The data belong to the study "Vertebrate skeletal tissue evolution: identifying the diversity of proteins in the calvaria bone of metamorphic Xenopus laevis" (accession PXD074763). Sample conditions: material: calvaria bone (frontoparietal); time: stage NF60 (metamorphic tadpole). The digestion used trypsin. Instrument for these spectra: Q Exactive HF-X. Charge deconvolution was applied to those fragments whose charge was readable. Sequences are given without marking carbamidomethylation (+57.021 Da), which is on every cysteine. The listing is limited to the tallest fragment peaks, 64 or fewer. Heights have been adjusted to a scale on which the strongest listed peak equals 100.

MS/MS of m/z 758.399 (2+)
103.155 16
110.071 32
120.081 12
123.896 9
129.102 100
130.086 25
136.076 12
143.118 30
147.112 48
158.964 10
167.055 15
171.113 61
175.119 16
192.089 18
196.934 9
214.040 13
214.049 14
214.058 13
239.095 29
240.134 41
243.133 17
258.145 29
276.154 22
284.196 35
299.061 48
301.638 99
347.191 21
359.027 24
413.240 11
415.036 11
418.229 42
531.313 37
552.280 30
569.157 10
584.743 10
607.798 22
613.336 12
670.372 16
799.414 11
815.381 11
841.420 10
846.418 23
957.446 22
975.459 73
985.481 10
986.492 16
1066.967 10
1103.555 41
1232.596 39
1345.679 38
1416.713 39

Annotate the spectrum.
129.102 y1-H2O, 130.086 y1-NH3, 143.118 a2, 147.112 y1, 171.113 b2, 243.133 int(LE), 258.145 y2-H2O, 276.154 y2, 284.196 b3, 347.191 y3, 413.240 b4, 418.229 y4, 531.313 y5, 552.280 y10²⁺, 607.798 y11-H2O²⁺, 670.372 b6, 799.414 b7, 846.418 y8, 957.446 y9-H2O, 975.459 y9, 985.481 b9, 1103.555 y10, 1232.596 y11, 1345.679 y12, 1416.713 y13

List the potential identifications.
VALEKEEADIAAEK
ID confidence: high